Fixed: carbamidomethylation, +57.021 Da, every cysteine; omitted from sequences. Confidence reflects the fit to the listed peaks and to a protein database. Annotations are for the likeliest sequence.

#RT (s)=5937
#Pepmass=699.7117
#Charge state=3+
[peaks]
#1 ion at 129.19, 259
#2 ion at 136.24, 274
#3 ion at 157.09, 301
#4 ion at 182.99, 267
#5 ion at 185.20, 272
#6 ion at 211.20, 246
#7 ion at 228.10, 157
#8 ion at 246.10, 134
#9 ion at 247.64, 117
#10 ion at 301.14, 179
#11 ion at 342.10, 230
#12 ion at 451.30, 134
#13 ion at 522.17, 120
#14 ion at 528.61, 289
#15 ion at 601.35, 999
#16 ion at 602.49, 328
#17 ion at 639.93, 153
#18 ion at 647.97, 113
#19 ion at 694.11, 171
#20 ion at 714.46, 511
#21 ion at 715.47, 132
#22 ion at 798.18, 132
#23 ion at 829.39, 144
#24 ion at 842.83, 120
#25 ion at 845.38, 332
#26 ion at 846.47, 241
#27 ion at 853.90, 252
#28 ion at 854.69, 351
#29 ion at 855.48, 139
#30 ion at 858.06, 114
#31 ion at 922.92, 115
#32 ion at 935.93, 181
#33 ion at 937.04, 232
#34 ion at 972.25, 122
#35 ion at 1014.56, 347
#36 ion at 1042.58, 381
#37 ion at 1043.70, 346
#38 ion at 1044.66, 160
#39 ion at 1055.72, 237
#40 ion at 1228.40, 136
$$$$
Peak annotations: 601.35 y5 or b5, 714.46 y6, 1042.58 b9, 845.38 y7, 157.09 b1, 528.61 y9++, 129.19 a1, 853.90 y15++, 935.93 y16++, 301.14 y5++ or b5++, 694.11 prec-H2O+++, 228.10 b2, 246.10 y2, 715.47 y6 13C, 522.17 b9++, 647.97 y17+++
Putative IDs:
1. [+43.0058]-LAYPIRDGIPIMLPEEAR (likely, 80%)
Neutral mass: 2096.113 Da

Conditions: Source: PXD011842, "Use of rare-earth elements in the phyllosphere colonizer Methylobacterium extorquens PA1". The biological material was derived from Methylorubrum extorquens PA1. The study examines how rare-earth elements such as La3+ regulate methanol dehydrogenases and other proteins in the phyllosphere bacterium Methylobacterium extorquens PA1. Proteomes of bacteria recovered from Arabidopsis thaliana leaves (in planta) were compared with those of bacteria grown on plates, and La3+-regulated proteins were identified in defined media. The sample: strain: PA1; material: bacterial cells. Protein cleavage by trypsin. The instrument in this experiment was Orbitrap Fusion; ions were fragmented by HCD. Fragments were measured at unit resolution, so match them within 0.5 m/z.